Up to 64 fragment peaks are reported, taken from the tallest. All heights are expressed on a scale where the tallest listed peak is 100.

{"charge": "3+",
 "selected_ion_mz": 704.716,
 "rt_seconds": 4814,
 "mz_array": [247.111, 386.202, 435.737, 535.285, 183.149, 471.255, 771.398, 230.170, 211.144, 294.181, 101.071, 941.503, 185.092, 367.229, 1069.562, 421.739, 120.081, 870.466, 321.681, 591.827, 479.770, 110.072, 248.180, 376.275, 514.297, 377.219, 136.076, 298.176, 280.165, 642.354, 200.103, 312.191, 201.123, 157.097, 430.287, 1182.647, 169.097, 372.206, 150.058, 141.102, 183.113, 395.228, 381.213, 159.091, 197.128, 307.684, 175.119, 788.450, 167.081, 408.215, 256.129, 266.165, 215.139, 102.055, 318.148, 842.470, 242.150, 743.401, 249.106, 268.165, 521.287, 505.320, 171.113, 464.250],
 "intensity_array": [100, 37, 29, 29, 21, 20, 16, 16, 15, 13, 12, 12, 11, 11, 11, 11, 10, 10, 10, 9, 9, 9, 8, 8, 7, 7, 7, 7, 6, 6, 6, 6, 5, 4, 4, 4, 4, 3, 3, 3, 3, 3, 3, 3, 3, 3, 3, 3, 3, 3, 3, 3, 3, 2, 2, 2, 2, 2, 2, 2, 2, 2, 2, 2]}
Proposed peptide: [TMT6plex]-HFQEVAQLISPLTTAPM
Confidence: 99%
Modifications: a TMT 6/10/11-plex tag on the N-terminus; Calculated monoisotopic mass: 2111.1288 Da; Matched intensity: 84%; Cleavages seen: 11 of 16; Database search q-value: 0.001; Precursor neutral mass: 2111.126 Da; Residues whose order the peaks leave open: I9-T14
Assignments:
150.058  y1
247.111  y2
318.148  y3
367.229  b1
514.297  b2
642.354  b3
321.681  b3^2
771.398  b4
386.202  b4^2
870.466  b5
435.737  b5^2
941.503  b6
471.255  b6^2
1069.562  b7
535.285  b7^2
1182.647  b8
591.827  b8^2
743.401  a4
842.470  a5
141.102  internal AP-CO
157.097  internal SP-CO
167.081  internal SP-H2O
169.097  internal AP
171.113  internal VA
183.113  internal IS-H2O
183.149  internal PL-CO
185.092  internal SP
197.128  internal LT-H2O
200.103  internal AQ
201.123  internal IS
211.144  internal PL
215.139  internal LT
242.150  internal QL
280.165  internal ISP-H2O
294.181  internal PLT-H2O
298.176  internal ISP
312.191  internal PLT
101.071  imm Q
102.055  imm E
110.072  imm H
120.081  imm F
230.170  cleaved tag

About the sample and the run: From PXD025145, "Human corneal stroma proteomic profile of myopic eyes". Sample species: Homo sapiens. Experimental condition: run type: fraction series; material: corneal stroma tissue (surgical lenticule); clinical group: myopia; tmt channels: low myopia (3 pools) and high myopia (3 pools); fraction: fraction 14. The protease used was trypsin. Note that the data were acquired on Q Exactive with HCD fragmentation.